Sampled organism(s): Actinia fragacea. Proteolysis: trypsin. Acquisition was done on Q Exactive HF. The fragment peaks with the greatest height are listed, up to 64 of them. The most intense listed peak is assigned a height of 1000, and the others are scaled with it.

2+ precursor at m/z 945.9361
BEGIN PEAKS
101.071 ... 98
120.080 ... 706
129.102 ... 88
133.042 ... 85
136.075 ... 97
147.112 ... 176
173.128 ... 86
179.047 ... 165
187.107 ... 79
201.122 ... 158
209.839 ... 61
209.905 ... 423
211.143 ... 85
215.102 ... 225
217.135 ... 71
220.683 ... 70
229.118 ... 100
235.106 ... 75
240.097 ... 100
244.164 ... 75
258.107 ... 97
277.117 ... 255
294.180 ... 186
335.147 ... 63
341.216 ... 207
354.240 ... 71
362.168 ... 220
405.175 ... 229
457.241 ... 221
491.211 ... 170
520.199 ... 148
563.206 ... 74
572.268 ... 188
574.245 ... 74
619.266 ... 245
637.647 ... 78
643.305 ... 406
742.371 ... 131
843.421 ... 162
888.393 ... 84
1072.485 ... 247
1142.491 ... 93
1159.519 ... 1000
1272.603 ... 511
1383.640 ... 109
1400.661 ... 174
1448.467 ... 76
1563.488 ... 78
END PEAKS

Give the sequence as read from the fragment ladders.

Charge 2+ and m/z 945.9361 put the neutral mass of the precursor at 1889.858 Da.

Start at 19.018 (water plus a proton) and follow the y series from the C-terminus:
y1 147.112: +128.094 = K
y2 294.180: +147.068 = F
y3 457.241: +163.061 = Y
y ion 643.305: +186.064 = a gap consistent with W, or A + D, or E + G
y ion 742.371: +99.066 = V
y ion 843.421: +101.050 = T
y ion 1072.485: +229.064 = a gap consistent with D + N
y ion 1159.519: +87.034 = S
y ion 1272.603: +113.084 = L/I
y ion 1400.661: +128.058 = Q
Gap from the last y ion to MH+: 490.20 = an unassigned stretch

b series, read from the N-terminus, starting from a proton (1.007):
b2 215.102: +214.095 = a gap consistent with D + V
b3 362.168: +147.066 = F
b4 491.211: +129.043 = E
b5 619.266: +128.055 = Q

Together the steps give [214.095]FEQLS[229.064]TV[186.064]YFK, with each open stretch written as its mass. Any L could be I.

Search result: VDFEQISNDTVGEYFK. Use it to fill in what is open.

VD accounts for the 214.095 gap (calc. 214.095).
ND accounts for the 229.064 gap (calc. 229.070).
GE accounts for the 186.064 gap (calc. 186.064).
Its calculated mass is 1889.868 Da, and the precursor gives 1889.858.

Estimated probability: 90%
Identified fragments: imm Q 101.071, imm F 120.080, y(1)-H2O 129.102, imm Y 136.075, y(1) 147.112, int IS-CO 173.128, a(2) 187.107, int IS 201.122, b(2) 215.102, int EQ-H2O 240.097, int EQ 258.107, int FE 277.117, y(2) 294.180, b(3) 362.168, int FEQ 405.175, y(3) 457.241, b(4) 491.211, int DFEQ 520.199, b(5) 619.266, y(5) 643.305, y(6) 742.371, y(7) 843.421, y(9) 1072.485, y(10)-NH3 1142.491, y(10) 1159.519, y(11) 1272.603, y(12)-NH3 1383.640, y(12) 1400.661